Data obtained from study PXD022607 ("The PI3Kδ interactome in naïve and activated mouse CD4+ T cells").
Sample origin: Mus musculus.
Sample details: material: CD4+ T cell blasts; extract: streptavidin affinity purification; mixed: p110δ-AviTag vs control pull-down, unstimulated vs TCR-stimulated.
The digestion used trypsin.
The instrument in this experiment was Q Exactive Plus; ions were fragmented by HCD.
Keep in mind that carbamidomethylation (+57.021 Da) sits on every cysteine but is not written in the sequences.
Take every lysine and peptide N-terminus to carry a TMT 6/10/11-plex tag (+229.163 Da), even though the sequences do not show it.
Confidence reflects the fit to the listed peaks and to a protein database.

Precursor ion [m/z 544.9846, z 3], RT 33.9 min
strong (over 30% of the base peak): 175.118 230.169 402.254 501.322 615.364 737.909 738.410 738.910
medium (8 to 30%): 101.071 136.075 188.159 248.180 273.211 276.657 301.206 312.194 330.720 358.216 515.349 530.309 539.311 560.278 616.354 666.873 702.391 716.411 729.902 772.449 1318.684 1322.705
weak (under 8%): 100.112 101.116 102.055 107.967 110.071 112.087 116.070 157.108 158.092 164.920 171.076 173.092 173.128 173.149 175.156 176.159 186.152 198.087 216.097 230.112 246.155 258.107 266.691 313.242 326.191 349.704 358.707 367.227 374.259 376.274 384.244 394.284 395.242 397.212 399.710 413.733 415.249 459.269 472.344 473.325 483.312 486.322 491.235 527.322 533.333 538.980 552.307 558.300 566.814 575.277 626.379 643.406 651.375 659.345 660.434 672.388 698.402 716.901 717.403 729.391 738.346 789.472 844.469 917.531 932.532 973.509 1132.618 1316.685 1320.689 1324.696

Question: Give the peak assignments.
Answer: 101.07 [immonium Q], 102.06 [immonium E], 112.09 [immonium R-NH3], 157.11 [y_1-H2O], 158.09 [y_1-NH3], 175.12 [y_1], 230.17 [whole tag], 266.69 [y_2++], 273.21 [a_1], 301.21 [b_1], 330.72 [y_3++], 374.26 [a_2], 384.24 [b_2-H2O], 395.24 [y_4++], 402.25 [b_2], 459.27 [y_5++], 473.33 [a_3], 483.31 [b_3-H2O], 501.32 [b_3], 515.35 [y_2-NH3], 538.98 [parent-H2O+++], 539.31 [parent-NH3+++], 558.30 [y_7-NH3++], 566.81 [y_7++], 615.36 [b_4], 616.35 [y_8++], 643.41 [y_3-NH3], 660.43 [y_3], 666.87 [y_9++], 698.40 [b_5-H2O], 716.41 [b_5], 772.45 [y_4-NH3], 789.47 [y_4], 844.47 [b_6], 917.53 [y_5], 973.51 [b_7], 1132.62 [y_7]

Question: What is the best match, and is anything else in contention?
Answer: ATVNTQEQKR [99%]

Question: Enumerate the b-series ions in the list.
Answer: b1, b2, b3, b4, b5, b6 and b7.

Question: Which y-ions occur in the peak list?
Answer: y1, y2, y3, y4, y5, y7, y8 and y9.